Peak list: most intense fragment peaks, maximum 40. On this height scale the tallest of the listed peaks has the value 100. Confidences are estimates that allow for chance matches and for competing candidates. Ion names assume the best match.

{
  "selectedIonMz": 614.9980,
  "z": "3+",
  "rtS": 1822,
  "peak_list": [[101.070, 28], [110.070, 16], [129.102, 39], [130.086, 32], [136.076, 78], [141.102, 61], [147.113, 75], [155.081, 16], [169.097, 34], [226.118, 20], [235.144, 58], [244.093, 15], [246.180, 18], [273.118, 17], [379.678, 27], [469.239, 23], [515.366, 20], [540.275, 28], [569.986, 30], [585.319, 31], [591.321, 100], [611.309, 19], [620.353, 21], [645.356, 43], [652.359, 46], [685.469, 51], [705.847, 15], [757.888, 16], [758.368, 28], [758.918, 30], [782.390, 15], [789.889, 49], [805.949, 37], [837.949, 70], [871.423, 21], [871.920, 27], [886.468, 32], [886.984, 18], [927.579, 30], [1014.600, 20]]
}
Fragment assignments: 147.113 [y1] | 246.180 [y2] | 515.366 [y4] | 685.469 [y6] | 927.579 [y8] | 1014.600 [y9] | 652.359 [y12(2+)] | 758.918 [y14(2+)] | 837.949 [y16(2+)] | 886.468 [y17(2+)] | 591.321 [y17(3+)] | 169.097 [b2] | 226.118 [b3] | 540.275 [b6] | 611.309 [b7] | 129.102 [y1-H2O] | 130.086 [y1-NH3] | 805.949 [y16-CH4SO(2+)] | 141.102 [a2] | 155.081 [internal PG] | 273.118 [internal GTN] | 469.239 [internal PGTNV] | 101.070 [imm(Q)]
Matches:
  APGTNVAM[Oxidation]ASNQAVRIVK | almost certain
Monoisotopic mass: 1841.9782 Da
Precursor mass error: -3.2 ppm
Taxon: Homo sapiens
Measured neutral mass: 1841.972 Da

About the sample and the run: The sample was taken from Homo sapiens. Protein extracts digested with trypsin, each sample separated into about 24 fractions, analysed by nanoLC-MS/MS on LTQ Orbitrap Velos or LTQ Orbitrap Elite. Digested with trypsin. The peptide ions were fragmented by HCD.